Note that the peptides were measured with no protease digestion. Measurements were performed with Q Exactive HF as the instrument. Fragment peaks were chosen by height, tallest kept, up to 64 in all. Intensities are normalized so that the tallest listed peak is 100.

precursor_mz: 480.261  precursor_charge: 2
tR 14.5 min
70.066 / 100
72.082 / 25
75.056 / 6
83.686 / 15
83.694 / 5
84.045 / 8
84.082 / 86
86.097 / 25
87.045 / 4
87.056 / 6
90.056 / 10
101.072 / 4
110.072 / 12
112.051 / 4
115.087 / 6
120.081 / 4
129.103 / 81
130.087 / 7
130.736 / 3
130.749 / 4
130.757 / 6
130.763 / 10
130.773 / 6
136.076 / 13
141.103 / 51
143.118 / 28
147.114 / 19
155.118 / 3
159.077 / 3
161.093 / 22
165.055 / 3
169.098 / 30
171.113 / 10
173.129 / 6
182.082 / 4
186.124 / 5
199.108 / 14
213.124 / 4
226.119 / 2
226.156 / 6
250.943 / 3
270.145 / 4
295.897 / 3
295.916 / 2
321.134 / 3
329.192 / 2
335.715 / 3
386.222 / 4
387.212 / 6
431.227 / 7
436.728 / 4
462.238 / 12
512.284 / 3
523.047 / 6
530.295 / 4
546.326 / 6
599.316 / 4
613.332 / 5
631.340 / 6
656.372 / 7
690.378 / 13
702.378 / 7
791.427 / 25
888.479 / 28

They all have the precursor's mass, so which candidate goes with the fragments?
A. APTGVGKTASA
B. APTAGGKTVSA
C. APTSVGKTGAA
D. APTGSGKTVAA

Selected: D, APTGSGKTVAA.

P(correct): 0.99
Peak annotations: immonium P 70.066, immonium V 72.082, immonium K-NH3 84.082, y(1) 90.056, a(2) 141.103, y(2) 161.093, b(2) 169.098, b(3) 270.145, y(9)-H2O²⁺ 387.212, y(6) 546.326, b(7) 599.316, y(8) 690.378, y(9) 791.427, y(10) 888.479